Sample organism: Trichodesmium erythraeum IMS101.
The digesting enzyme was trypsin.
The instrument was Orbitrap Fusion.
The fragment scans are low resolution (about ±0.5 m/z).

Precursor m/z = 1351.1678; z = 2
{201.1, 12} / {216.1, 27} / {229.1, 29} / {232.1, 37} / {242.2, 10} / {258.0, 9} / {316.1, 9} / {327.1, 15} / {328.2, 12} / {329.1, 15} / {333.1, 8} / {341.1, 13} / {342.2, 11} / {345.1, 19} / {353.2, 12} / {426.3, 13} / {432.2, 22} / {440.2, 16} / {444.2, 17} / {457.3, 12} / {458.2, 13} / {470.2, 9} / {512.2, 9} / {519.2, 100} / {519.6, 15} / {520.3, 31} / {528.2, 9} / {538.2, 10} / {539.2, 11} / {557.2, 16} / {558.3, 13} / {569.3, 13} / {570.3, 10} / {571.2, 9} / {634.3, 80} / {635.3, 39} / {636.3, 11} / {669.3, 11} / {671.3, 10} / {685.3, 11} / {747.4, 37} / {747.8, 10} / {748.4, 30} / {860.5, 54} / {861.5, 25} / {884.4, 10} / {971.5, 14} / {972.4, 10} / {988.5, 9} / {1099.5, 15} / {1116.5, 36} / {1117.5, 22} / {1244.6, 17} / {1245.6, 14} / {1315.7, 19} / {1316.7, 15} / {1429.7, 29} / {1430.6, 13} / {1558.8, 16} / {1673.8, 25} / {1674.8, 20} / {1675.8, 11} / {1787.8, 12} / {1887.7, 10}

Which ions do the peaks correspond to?
232.1  y2 +GR
345.1  y3 +I
432.2  y4 +S
519.2  y5 +S
634.3  y6 +D
747.4  y7 +I
860.5  y8 +L
988.5  y9 +Q
1116.5  y10 +Q
1244.6  y11 +Q
1315.7  y12 +A
1429.7  y13 +N
1558.8  y14 +E
1673.8  y15 +D
229.1  b2 +VE
316.1  b3 +S
444.2  b4 +Q
557.2  b5 +L
685.3  b6 +Q
327.1  y3-H2O
971.5  y9-NH3
1099.5  y10-NH3
426.3  b4-H2O
539.2  b5-H2O
201.1  a2
635.3  y6 13C
861.5  y8 13C
972.4  y9-NH3 13C
1117.5  y10 13C
1245.6  y11 13C
1316.7  y12 13C
1430.6  y13 13C
1674.8  y15 13C

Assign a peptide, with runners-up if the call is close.
VESQLQETLDENAQQQLIDSSIGR
Match probability: 99%
Not ruled out: none in contention

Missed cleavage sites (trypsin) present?
It has none.